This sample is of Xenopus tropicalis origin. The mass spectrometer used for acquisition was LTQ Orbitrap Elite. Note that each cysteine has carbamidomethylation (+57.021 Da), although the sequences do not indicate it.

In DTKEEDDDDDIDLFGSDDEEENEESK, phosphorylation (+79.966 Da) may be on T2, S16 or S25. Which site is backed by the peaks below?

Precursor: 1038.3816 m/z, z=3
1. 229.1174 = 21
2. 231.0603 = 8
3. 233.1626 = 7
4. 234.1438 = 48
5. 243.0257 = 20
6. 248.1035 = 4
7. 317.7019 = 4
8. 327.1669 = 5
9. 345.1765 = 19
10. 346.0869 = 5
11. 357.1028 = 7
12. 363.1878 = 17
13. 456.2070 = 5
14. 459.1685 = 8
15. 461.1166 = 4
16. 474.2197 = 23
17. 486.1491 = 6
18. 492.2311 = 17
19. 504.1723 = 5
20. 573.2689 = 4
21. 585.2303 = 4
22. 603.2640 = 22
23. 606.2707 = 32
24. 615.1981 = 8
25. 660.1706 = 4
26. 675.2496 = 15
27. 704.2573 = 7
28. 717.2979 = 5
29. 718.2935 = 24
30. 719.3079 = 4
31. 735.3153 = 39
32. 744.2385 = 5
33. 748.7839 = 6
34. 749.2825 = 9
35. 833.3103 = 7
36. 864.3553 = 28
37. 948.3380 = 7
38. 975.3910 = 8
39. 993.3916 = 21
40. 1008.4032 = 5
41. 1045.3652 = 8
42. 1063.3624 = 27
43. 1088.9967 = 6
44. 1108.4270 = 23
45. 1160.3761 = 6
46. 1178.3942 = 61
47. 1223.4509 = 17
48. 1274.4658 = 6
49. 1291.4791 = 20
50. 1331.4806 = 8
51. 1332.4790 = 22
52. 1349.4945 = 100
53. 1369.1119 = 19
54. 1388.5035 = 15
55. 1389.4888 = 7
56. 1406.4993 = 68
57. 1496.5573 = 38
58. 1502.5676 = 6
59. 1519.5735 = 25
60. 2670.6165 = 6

The site of modification is S16; the peptide is DTKEEDDDDDIDLFGS(ph)DDEEENEESK. Localization to S16 is in line with y(2) at 234.1438, y(5) at 606.2707 and y(6) at 735.3153; localization to S25 is not. b(9) at 1063.3624, b(10) at 1178.3942 and b(12) at 1406.4993 can be matched with the modification on S16, but not with it on T2.

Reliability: 0.99
Fragment assignments: 234.1438 [y(2)] | 363.1878 [y(3)] | 492.2311 [y(4)] | 606.2707 [y(5)] | 735.3153 [y(6)] | 864.3553 [y(7)] | 993.3916 [y(8)] | 1108.4270 [y(9)] | 1223.4509 [y(10)] | 345.1765 [b(3)] | 474.2197 [b(4)] | 603.2640 [b(5)] | 718.2935 [b(6)] | 833.3103 [b(7)] | 948.3380 [b(8)] | 1063.3624 [b(9)] | 1178.3942 [b(10)] | 1291.4791 [b(11)] | 1406.4993 [b(12)] | 1519.5735 [b(13)] | 717.2979 [y(6)-H2O] | 975.3910 [y(8)-H2O] | 1349.4945 [y(12)-H3PO4] | 675.2496 [y(12)-H3PO4++] | 1496.5573 [y(13)-H3PO4] | 748.7839 [y(13)-H3PO4++] | 327.1669 [b(3)-H2O] | 456.2070 [b(4)-H2O] | 1045.3652 [b(9)-H2O] | 1160.3761 [b(10)-H2O] | 1274.4658 [b(11)-NH3] | 1388.5035 [b(12)-H2O] | 1389.4888 [b(12)-NH3] | 1502.5676 [b(13)-NH3] | 229.1174 [internal DI] | 231.0603 [internal DD] | 346.0869 [internal DDD] | 459.1685 [internal DDDI] | 461.1166 [internal DDDD] | 719.3079 [b(6) isotope] | 749.2825 [y(13)-H3PO4++ isotope]